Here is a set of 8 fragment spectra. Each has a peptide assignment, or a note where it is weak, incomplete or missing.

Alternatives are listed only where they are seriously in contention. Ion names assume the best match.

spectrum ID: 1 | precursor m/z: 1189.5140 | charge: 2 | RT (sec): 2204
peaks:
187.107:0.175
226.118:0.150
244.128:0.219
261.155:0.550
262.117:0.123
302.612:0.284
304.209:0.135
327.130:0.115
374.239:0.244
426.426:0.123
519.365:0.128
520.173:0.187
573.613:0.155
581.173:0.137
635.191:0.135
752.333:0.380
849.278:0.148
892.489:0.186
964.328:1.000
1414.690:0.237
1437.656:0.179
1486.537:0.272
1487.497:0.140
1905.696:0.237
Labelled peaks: b9 964.33; y2 261.16; b13 1486.54; y3 374.24; y12 1414.69; b17 1905.70; y2-NH3 244.13; y8 892.49; b5 581.17; int FN 262.12; int PND 327.13
What it could be:
1. DVDDNGPNDPFYDGTFNVLNK plus a sodium ion in place of a proton (+21.982 Da), site not determined (0.40)

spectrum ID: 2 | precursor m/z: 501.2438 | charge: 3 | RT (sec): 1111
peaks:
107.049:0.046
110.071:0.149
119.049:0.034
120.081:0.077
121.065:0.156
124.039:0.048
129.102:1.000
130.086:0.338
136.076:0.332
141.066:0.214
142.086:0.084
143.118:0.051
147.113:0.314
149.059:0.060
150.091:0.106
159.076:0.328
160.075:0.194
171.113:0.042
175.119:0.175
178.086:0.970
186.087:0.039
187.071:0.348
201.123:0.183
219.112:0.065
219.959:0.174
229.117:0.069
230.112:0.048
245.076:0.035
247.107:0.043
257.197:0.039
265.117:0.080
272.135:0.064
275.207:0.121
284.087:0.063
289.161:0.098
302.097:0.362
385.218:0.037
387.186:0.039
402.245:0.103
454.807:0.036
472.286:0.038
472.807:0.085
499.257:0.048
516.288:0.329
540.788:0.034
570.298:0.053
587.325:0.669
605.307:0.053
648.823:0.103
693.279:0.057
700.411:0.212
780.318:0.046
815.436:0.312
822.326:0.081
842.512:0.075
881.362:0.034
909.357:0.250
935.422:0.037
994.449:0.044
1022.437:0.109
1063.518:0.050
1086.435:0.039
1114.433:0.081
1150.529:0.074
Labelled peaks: y1-H2O 129.10; a1 178.09; y1-NH3 130.09; imm(Y) 136.08; y1 147.11; y2 275.21; y10(2+) 648.82; b8 1114.43; a2 265.12; b5 693.28; y9(2+) 605.31; a8 1086.44; y2-H2O 257.20; y8(2+) 540.79
What it could be:
1. (+42.01)-YSEDRYEEIKK (0.75)

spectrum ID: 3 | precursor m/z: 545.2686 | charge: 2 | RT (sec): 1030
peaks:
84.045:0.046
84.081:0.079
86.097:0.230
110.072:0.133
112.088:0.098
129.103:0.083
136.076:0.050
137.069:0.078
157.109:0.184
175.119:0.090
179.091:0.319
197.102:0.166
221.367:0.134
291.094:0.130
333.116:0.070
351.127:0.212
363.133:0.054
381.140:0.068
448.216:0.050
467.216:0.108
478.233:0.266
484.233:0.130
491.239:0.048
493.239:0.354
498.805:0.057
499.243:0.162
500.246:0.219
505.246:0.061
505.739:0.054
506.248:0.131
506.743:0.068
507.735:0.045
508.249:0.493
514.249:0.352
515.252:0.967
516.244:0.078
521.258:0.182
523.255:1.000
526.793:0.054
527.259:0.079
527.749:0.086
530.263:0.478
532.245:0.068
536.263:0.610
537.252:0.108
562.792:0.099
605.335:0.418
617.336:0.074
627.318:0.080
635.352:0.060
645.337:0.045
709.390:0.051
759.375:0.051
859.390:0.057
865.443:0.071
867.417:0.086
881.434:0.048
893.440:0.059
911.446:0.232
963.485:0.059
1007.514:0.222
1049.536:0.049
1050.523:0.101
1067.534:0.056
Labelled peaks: precursor-NH3(2+) 536.26; imm(L/I) 86.10; y1-H2O 157.11; imm(R-NH3) 112.09; y1 175.12; y5-H2O 627.32; y4 532.25; y6 759.38; imm(E-H2O) 84.05; y5 645.34
What it could be:
1. ESLNINENR at M+1 (0.45)

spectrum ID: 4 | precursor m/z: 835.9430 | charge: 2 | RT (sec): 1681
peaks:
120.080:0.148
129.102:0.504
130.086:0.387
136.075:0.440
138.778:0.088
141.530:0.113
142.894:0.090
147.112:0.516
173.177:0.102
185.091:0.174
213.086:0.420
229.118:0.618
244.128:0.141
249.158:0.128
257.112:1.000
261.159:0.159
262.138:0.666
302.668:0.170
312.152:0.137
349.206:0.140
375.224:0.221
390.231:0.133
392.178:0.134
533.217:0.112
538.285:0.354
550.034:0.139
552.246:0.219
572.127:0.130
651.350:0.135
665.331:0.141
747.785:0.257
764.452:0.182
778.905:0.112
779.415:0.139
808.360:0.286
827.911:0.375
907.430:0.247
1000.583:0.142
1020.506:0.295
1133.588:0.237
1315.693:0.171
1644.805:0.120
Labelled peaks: b2 257.11; y2 262.14; a2 229.12; y1 147.11; y1-H2O 129.10; imm(Y) 136.08; y1-NH3 130.09; y4 538.29; b9 1020.51; b7 808.36; b8 907.43; b10 1133.59; y3 375.22; y6 764.45; y11 1315.69; y8 1000.58; y2-H2O 244.13; int YLD 392.18
What it could be:
1. (+26.02)-TEVSNNHVLIYLDK (0.80)

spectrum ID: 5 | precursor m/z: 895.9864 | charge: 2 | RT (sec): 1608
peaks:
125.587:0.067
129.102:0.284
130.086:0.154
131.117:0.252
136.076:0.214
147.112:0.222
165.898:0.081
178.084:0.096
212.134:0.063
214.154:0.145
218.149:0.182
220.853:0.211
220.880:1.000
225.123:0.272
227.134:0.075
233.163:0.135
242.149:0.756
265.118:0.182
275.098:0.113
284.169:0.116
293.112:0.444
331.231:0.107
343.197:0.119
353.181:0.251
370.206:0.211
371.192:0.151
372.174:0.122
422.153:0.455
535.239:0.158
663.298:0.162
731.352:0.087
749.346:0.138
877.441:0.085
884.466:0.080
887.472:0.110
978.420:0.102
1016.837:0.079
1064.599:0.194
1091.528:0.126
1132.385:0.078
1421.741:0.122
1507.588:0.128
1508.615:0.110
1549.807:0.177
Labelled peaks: b2 242.15; y1-H2O 129.10; b2-NH3 225.12; b3-NH3 353.18; y1 147.11; b3 370.21; y2 218.15; y13 1549.81; y1-NH3 130.09; a2 214.15; b6 749.35; y12 1421.74; precursor-NH3(2+) 887.47; y3 331.23; b7 877.44
What it could be:
1. LQQLEDKLNNELLAK and a sodium ion in place of a proton (+21.982 Da), position not fixed by the fragments (0.90)

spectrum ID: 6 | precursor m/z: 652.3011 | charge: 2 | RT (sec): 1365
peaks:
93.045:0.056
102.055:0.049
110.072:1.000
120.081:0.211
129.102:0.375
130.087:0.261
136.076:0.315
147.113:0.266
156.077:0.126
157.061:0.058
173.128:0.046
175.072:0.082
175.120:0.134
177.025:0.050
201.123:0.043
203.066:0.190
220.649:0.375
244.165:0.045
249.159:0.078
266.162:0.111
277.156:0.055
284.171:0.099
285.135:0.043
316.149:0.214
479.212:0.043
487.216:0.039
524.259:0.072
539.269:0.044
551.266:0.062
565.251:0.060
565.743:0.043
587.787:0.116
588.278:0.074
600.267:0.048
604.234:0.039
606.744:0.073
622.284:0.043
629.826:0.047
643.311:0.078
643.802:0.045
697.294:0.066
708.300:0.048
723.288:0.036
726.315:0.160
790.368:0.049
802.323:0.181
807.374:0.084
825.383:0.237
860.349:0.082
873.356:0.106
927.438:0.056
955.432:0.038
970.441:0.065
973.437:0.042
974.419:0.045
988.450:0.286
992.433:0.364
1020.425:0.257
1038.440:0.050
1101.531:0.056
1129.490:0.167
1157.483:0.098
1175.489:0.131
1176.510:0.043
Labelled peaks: imm(H) 110.07; y1-H2O 129.10; a9 992.43; imm(Y) 136.08; y8 988.45; y1 147.11; y1-NH3 130.09; b9 1020.43; y7 825.38; b3 316.15; imm(F) 120.08; b2 203.07; b7 802.32; a10 1129.49; y6 726.32; y2-H2O 266.16; b8 873.36; y2 284.17; b10 1157.48; y7-H2O 807.37; a2 175.07; int LY-CO 249.16; y8-H2O 970.44; y9(2+) 551.27; y9 1101.53; int LY 277.16; y10-NH3(2+) 600.27; y6-H2O 708.30; int FH 285.14; b4 479.21
What it could be:
1. SDLYVSDAFHK, carrying a sodium ion in place of a proton (+21.982 Da) at an undetermined site (0.90)

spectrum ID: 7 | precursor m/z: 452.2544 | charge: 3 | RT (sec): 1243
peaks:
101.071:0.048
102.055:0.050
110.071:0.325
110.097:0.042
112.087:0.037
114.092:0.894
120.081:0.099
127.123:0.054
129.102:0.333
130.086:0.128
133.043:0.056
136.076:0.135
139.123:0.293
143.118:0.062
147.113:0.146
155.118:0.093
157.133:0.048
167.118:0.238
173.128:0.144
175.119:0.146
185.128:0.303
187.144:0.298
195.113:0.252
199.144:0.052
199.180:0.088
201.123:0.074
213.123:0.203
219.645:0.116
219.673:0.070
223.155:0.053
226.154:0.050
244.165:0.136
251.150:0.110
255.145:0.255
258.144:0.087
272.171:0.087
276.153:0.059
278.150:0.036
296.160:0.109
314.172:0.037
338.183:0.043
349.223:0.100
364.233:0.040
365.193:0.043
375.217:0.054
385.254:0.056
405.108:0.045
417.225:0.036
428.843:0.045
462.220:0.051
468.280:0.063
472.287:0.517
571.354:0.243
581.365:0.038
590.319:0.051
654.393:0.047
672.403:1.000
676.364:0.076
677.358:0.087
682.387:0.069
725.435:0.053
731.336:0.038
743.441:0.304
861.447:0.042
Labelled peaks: y1-H2O 129.10; imm(H) 110.07; b3(2+) 195.11; y1 147.11; y2 244.17; imm(Y) 136.08; y1-NH3 130.09; b1 155.12; a1 127.12; y2-H2O 226.15; b8 861.45; b7-NH3 731.34
What it could be:
1. (+26.02)-KYASSANLHLPK (0.30)

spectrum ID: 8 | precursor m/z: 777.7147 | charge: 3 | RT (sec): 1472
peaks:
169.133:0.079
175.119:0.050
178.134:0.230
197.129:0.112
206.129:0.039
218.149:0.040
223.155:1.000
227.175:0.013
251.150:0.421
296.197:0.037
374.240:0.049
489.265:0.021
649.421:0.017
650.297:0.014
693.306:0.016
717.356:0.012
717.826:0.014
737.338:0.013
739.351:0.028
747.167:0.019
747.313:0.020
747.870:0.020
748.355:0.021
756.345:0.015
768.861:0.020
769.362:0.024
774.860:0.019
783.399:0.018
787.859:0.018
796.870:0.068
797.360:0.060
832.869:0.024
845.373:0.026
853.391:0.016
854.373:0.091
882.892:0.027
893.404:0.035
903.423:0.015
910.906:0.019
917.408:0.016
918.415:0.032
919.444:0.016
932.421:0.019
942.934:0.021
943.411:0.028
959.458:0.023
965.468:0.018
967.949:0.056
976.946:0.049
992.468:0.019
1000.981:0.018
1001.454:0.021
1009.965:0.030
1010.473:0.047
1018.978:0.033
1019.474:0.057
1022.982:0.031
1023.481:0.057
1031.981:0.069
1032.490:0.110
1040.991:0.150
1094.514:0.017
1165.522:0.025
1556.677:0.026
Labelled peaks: a2 223.16; b2 251.15; y20(2+) 1040.99; int PV 197.13; y20-NH3(2+) 1032.49; int PV-CO 169.13; y20-H2O(2+) 1031.98; y4 374.24; y2 218.15; int PVV 296.20; y17(2+) 893.40; y15 1556.68; y18(2+) 942.93; y5 489.27; y19(2+) 992.47
What it could be:
1. HIPVVTQGSNVQSLTQDDGVAK with a calcium ion in place of two protons (+37.947 Da) (unlocalised) (0.40)

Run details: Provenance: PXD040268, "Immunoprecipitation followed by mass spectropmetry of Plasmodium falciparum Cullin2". The sample comes from Plasmodium falciparum 3D7. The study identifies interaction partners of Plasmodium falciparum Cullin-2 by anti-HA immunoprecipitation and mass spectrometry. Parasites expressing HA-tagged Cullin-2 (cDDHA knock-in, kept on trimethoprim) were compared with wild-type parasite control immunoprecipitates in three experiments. Enzyme: trypsin. Spectra were acquired by HCD fragmentation; the instrument was Q Exactive HF.